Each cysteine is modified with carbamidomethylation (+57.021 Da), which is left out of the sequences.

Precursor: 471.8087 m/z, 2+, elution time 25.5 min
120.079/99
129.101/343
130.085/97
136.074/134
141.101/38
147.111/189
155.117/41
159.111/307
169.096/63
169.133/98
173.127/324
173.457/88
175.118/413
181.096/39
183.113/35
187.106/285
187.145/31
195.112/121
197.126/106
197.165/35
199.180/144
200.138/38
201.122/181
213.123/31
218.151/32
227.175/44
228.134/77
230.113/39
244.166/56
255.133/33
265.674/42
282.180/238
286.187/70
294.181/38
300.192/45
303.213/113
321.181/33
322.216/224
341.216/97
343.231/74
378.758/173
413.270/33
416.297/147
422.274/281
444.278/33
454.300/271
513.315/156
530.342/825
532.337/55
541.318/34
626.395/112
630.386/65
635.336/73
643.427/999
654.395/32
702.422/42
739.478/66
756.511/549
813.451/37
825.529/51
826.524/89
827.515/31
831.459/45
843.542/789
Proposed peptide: VSLLNLKR
Conf.: near certain, 99%
Other candidates: none close
Mass error: +0.7 ppm
Matched intensity: 76%
Bond coverage: 7 of 7
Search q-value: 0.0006
Source protein: DegT/DnrJ/EryC1/StrS aminotransferase family protein (degT, D5RFH1)
Protein positions: 10-17
Observed mass: 941.603 Da
Stretches of unproven order: none
Ion assignments: y(5) 643.427; y(4) 530.342; y(7) 843.542; y(6) 756.511; y(1) 175.118; internal-SL-CO 173.127; a(2) 159.111; b(2) 187.106; y(7)^2 422.274; internal-LLNL 454.300; b(3)-H2O 282.180; y(5)^2 322.216; internal-SL 201.122; y(6)^2 378.758; y(4)-NH3 513.315; y(3) 416.297; internal-LL-CO 199.180; y(2) 303.213; y(5)-NH3 626.395; internal-LLN 341.216; y(7)-NH3 826.524; internal-LN 228.134; y(2)-NH3 286.187; y(6)-NH3 739.478; b(2)-H2O 169.096; y(7)-H2O 825.529; b(3) 300.192; internal-LL 227.175; y(4)^2 265.674; internal-LN-CO 200.138; internal-SL-H2O 183.113; b(4) 413.270

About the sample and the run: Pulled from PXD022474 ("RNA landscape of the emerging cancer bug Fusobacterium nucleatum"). The sample originates from Fusobacterium nucleatum subsp. nucleatum ATCC 23726. Proteins alkylated, acetone precipitated and trypsin digested; peptides desalted and analysed by nano LC-MS/MS on an Orbitrap Fusion with PicoView ion source. Sample details: strain: ATCC 23726. Digested with trypsin. Precursors were fragmented using HCD; instrument: Orbitrap Fusion.